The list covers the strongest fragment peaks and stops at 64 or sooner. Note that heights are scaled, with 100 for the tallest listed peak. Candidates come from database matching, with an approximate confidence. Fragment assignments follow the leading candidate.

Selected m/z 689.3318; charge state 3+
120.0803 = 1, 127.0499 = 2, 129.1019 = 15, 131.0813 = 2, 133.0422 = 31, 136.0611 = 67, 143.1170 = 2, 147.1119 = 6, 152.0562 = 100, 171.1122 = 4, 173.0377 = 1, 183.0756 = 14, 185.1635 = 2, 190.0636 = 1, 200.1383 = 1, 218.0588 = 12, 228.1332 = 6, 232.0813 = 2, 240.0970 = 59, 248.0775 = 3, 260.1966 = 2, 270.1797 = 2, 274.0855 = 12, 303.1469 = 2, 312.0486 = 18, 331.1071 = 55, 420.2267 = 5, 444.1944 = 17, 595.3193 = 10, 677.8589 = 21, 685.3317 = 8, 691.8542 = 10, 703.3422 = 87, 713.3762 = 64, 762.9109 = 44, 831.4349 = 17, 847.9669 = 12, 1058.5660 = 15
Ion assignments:
  703.3422 y6+
  713.3762 y13-H3PO4++
  331.1071 b3+
  762.9109 y14-H3PO4++
  133.0422 immonium C(cam)
  677.8589 y12-H3PO4++
  444.1944 b4+
  831.4349 y7+
  1058.5660 y9+
  129.1019 y1-H2O+
  218.0588 internal-C(+57.02)G
  847.9669 y16-H3PO4++
  274.0855 b2+
  685.3317 y6-H2O+
  228.1332 internal-NL
  147.1119 y1+
  420.2267 y3+
  171.1122 internal-GL
  143.1170 internal-GL-CO
  270.1797 internal-GLV
  260.1966 y2+
  200.1383 internal-NL-CO
  190.0636 internal-C(+57.02)G-CO
Possible sequences: {"(+42.01)-AC(+57.02)GLVAS(+79.97)NLNLKPGEC(+57.02)LK": 0.99}
Modifications: acetylation on the N-terminus, carbamidomethylation on C2, phosphorylation on S7 and carbamidomethylation on C16
Precursor error: -0.1 ppm
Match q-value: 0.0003
Order not shown by the fragments: A1-C2, V5-L9, N10-L11, P13-E15

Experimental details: This one is from Mus musculus. Sample conditions: strain: MMTV-PyMT tumour-derived cancer cells; material: cultured tumour epithelial cells; time: 2 days; extract: phosphopeptides (TiO2 enrichment). Proteins were proteolysed with trypsin. What were the spectra measured on? Q Exactive.